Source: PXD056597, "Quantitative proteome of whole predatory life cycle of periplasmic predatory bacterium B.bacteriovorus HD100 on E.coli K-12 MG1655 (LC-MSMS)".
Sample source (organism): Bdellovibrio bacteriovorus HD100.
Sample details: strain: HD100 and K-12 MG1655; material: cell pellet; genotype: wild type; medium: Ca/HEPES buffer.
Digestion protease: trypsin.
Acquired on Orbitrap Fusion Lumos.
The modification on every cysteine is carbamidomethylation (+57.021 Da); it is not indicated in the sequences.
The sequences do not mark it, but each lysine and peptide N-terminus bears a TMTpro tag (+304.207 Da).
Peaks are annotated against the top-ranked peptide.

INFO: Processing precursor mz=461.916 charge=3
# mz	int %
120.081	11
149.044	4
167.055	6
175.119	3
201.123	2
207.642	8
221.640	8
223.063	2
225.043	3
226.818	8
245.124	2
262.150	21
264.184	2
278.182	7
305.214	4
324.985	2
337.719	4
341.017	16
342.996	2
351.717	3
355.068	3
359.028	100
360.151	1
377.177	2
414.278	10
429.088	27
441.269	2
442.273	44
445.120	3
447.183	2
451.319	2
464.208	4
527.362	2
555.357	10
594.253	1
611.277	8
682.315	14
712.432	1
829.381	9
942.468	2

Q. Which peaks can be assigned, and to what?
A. immonium F (120.08) | y1 (175.12) | b1(2+) (221.64) | y2-NH3 (245.12) | y2 (262.15) | b2(2+) (278.18) | intact tag (305.21) | b3(2+) (351.72) | y3-NH3 (360.15) | y3 (377.18) | a1 (414.28) | b1 (442.27) | y4-NH3 (447.18) | y4 (464.21) | a2 (527.36) | b2 (555.36) | y5-NH3 (594.25) | y5 (611.28) | y6 (682.32) | y7 (829.38) | y8 (942.47)

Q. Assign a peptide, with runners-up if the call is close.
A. HLFAFSDSR - 99%

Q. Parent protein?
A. Metallopeptidase (Bd3547, Q6MHJ4), residues 67 to 75.

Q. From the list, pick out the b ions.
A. b1, b2 and b3.